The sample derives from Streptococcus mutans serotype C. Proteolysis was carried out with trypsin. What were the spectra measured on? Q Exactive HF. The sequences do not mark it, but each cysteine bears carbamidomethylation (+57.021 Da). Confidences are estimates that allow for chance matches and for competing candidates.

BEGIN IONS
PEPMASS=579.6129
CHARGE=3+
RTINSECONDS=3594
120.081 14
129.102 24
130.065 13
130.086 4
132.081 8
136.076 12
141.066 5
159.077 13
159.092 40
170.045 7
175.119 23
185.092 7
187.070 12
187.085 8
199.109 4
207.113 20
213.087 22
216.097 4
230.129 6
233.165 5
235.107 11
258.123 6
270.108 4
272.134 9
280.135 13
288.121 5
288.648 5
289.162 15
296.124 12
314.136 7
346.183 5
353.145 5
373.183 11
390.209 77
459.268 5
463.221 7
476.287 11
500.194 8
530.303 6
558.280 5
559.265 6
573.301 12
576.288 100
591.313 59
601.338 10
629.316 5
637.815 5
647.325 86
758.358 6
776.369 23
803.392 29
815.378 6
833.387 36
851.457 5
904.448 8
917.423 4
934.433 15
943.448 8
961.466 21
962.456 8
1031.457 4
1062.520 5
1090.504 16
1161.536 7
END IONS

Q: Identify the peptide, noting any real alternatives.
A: KSFLDPDTGEAWTNR (confidence 99%)

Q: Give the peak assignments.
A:
y1: 175.119
y2: 289.162
y3: 390.209
y4: 576.288
y4^2+: 288.648
y5: 647.325
y6: 776.369
y7: 833.387
y8: 934.433
b4: 476.287
b5: 591.313
b7: 803.392
b8: 904.448
b9: 961.466
b10: 1090.504
b11: 1161.536
y2-NH3: 272.134
y3-NH3: 373.183
y4-H2O: 558.280
y4-NH3: 559.265
y4-NH3^2+: 280.135
y5-H2O: 629.316
y6-H2O: 758.358
y7-H2O: 815.378
y9-H2O: 1031.457
b2-NH3: 199.109
b5-H2O: 573.301
b9-H2O: 943.448
int. TG-H2O: 141.066
int. TG: 159.077
int. DP-CO: 185.092
int. GE: 187.070
int. SF-CO: 207.113
int. DP: 213.087
int. TN: 216.097
int. AW-CO: 230.129
int. SF: 235.107
int. AW: 258.123
int. TGE-H2O: 270.108
int. TGE: 288.121
int. PDT-H2O: 296.124
int. PDT: 314.136
int. SFLD: 463.221
immonium F: 120.081
immonium W: 159.092

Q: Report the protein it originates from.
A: Glucan-binding protein A (gbpA, A0A060N4E7), residues 316 to 330; the same sequence is also encoded elsewhere (other genes: 2).

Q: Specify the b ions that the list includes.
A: b4, b5, b7, b8, b9, b10 and b11.

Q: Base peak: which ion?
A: The identity of the m/z 576.288 peak is y4: the last 4 residues (WTNR), charge 1+.

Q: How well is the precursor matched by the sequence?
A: A theoretical m/z of 579.6128 puts the error at +0.2 ppm.